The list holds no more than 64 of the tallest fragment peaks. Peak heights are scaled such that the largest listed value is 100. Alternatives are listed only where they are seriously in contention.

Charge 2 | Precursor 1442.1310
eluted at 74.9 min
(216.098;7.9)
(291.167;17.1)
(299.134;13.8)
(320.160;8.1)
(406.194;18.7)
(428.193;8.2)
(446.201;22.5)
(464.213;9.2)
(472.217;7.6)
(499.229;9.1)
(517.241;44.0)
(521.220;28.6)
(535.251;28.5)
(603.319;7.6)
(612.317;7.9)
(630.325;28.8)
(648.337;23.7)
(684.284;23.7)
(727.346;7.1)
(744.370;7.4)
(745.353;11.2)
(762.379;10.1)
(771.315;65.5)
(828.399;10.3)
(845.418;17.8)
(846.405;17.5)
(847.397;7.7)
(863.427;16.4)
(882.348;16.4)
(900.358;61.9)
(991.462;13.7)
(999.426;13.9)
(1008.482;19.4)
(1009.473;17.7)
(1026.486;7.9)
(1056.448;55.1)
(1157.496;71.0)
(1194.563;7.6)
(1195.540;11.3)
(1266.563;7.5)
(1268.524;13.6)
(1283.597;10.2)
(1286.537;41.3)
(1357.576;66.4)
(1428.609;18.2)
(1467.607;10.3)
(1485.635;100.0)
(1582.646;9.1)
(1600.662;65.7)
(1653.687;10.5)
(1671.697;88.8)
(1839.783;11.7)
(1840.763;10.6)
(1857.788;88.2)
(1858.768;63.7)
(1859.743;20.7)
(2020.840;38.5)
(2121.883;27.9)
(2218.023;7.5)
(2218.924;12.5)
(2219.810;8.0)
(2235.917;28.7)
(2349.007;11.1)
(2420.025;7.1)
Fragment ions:
b3 216.098
y3 291.167
b4-H2O 299.134
internal-ATF 320.160
y4 406.194
b5-H2O 446.201
b5 464.213
b6-H2O 517.241
y5 521.220
b6 535.251
b7-H2O 630.325
b7 648.337
y6 684.284
b8-H2O 744.370
b8-NH3 745.353
b8 762.379
y7 771.315
b9-H2O 845.418
b9-NH3 846.405
b9 863.427
y8-H2O 882.348
y8 900.358
y9 999.426
b10-H2O 1008.482
b10 1026.486
y10 1056.448
y11 1157.496
b11-H2O 1194.563
b11-NH3 1195.540
y12-H2O 1268.524
b12 1283.597
y12 1286.537
y13 1357.576
y14 1428.609
y15 1485.635
y16-H2O 1582.646
y16 1600.662
y17-H2O 1653.687
y17 1671.697
y18-NH3 1840.763
y18 1857.788
y19 2020.840
y20 2121.883
y21-NH3 2218.924
y21 2235.917
y22 2349.007
Peptide: SGATFALNTYWADGAAETGVESYDDSGK
Confidence in the match: 0.99
Modifications: none | Elemental formula: C125H179N31O48 | Calculated mass: 2882.2519 Da | Share of listed intensity explained: 85% | Bond coverage: 22 of 27 | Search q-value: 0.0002 | Protein's organism: Segatella baroniae

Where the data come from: Sample from Segatella baroniae B14. Sample conditions: strain: B14; material: cells; medium: M2-B. Digestion was done with trypsin. Instrument: Q Exactive HF, HCD.